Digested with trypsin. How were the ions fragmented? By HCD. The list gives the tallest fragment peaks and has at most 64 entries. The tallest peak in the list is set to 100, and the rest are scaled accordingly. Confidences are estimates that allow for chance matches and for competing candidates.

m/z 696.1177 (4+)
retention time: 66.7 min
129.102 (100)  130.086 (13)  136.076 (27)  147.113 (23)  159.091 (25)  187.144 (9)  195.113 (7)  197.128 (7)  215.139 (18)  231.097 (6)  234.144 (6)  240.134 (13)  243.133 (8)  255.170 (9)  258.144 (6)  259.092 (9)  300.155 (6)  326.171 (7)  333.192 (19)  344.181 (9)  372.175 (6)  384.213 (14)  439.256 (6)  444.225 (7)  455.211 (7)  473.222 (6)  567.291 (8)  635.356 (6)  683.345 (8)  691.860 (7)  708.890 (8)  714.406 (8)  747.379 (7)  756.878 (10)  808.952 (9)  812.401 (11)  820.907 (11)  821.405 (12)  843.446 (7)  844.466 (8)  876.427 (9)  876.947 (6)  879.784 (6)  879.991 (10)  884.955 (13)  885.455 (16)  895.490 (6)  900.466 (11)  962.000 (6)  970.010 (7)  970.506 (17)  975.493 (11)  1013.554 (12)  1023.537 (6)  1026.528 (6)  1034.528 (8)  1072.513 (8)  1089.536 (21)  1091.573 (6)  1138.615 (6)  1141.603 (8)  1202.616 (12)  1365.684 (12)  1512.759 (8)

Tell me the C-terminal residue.
K (lysine).

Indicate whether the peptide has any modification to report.
None.

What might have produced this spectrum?
  KEELTLEGIKQFYINVEREEWK - 99%

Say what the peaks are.
y1-H2O (129.10); y1-NH3 (130.09); immonium Y (136.08); y1 (147.11); immonium W (159.09); internal-LT-CO (187.14); internal-LT-H2O (197.13); internal-LT (215.14); internal-EE-CO (231.10); b2-H2O (240.13); internal-EL (243.13); b2 (258.14); internal-EE (259.09); internal-LEG (300.16); internal-ELT-H2O (326.17); y2 (333.19); internal-ELT (344.18); internal-EEL (372.18); y3-H2O (444.23); internal-EELT (473.22); internal-KQFY (567.29); b11²⁺ (635.36); y10²⁺ (683.35); p-NH3⁴⁺ (691.86); b12²⁺ (708.89); b6 (714.41); y5 (747.38); y11²⁺ (756.88); y12-NH3²⁺ (812.40); y12²⁺ (820.91); y12²⁺ M+1 (821.41); b7 (843.45); y6 (876.43); y13²⁺ (884.96); y13²⁺ M+1 (885.46); b8 (900.47); y15²⁺ (970.01); y7 (975.49); b9 (1013.55); y16²⁺ (1034.53); y8-NH3 (1072.51); y8 (1089.54); y18²⁺ (1141.60); y9 (1202.62); y10 (1365.68); y11 (1512.76)

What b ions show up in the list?
b2, b6, b7, b8, b9, b11 and b12.